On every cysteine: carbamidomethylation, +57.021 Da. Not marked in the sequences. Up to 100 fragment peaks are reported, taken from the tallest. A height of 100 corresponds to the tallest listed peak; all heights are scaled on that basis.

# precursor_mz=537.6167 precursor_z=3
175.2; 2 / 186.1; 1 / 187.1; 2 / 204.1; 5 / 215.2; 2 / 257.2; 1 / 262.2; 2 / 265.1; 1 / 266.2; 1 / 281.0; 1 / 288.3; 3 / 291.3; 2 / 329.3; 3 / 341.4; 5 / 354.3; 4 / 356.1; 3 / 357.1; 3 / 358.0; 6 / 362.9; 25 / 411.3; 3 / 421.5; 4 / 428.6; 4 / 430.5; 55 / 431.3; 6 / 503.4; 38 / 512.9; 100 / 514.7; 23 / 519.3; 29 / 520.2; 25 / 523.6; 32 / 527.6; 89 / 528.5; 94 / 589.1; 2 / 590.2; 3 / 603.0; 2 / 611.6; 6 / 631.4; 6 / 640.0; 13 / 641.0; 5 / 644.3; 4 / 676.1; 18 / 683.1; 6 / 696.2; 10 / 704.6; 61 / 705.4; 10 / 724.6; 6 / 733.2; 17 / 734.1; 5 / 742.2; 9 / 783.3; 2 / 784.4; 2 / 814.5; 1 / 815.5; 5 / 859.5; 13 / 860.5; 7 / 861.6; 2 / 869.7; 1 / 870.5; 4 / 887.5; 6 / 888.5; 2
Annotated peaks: y2-NH3+ = 187.1, y2+ = 204.1, b3+ = 356.1, b6++ = 362.9, b10++ = 611.6, y6+ = 631.4, b11++ = 640.0, b12++ = 704.6, b13++ = 733.2, y8+ = 887.5, y8+ 13C = 888.5
Likeliest peptide: [Carbamyl]-VGRRPDQQLQGEGK, probability 85%
Modified residues: carbamylation on the N-terminus; Elemental formula: C65H111N25O23; Mass error: -0.1 ppm; Share of listed intensity explained: 18%; Bond coverage: 7 of 13; From protein: SERPINE1 mRNA-binding protein 1 (SERBP1, Q8NC51); Position in protein: 109-122; Taxon: Homo sapiens; Precursor neutral mass: 1609.828 Da; Order not fixed by the main ion series: V1-R3, R4-D6, L9-Q10

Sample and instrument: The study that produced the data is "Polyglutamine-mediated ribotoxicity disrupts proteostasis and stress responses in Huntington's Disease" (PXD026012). Species listed for the study: Homo sapiens and Mus musculus. Recorded for this sample: method: CID, ion trap MS/MS peak list (MaxQuant). Cleaved with trypsin. Fragment m/z values are accurate only to about 0.5.